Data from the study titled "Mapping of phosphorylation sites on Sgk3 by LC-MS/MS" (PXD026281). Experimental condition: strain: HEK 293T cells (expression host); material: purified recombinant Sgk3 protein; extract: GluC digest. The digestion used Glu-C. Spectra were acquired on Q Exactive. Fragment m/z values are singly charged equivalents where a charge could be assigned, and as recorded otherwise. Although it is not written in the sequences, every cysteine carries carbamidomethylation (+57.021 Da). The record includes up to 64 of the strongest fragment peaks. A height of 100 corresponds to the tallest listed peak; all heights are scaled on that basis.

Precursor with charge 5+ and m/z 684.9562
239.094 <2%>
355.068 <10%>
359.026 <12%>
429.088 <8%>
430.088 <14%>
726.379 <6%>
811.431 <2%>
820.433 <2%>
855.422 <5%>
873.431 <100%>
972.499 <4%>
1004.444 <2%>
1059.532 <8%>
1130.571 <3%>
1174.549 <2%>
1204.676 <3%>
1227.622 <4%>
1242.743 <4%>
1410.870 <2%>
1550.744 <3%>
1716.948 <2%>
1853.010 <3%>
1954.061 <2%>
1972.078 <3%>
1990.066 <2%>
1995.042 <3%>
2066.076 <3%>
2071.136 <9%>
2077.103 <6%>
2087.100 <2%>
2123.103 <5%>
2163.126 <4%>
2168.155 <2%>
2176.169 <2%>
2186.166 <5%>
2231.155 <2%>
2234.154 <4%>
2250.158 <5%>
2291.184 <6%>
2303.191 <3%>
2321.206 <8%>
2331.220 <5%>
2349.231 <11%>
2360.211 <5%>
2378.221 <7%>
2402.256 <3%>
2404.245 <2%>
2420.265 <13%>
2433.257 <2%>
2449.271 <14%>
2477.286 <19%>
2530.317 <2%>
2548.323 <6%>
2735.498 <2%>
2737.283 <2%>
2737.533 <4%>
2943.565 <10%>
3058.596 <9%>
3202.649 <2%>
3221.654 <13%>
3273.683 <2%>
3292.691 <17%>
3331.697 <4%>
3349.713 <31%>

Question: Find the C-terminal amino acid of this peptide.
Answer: The residue is glutamate (E).

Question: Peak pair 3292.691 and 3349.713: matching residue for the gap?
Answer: The two peaks differ by 57.022; this matches glycine (G), residue mass 57.021.

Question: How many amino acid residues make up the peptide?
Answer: Residues: 33.

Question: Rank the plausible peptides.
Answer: AGAYDGPRTADGIVSHLKKQAGPASVPLRTEEE
Certainty: 98%

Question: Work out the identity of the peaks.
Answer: {"873.43": "y7", "972.50": "y8", "1059.53": "y9", "1130.57": "y10", "1227.62": "y11", "1853.01": "y17", "1990.07": "y18", "2077.10": "y19", "2176.17": "y20", "2943.57": "y28", "3058.60": "y29", "3221.65": "y30", "3292.69": "y31", "3349.71": "y32", "2066.08": "b20", "2291.18": "b23", "2449.27": "b25", "2548.32": "b26", "3273.68": "b32", "855.42": "y7-H2O", "3331.70": "y32-H2O", "1550.74": "b16-H2O", "2530.32": "b26-H2O", "726.38": "int PLRTEE"}

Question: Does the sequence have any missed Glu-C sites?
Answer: 2, on the C-terminal side of E31 and E32.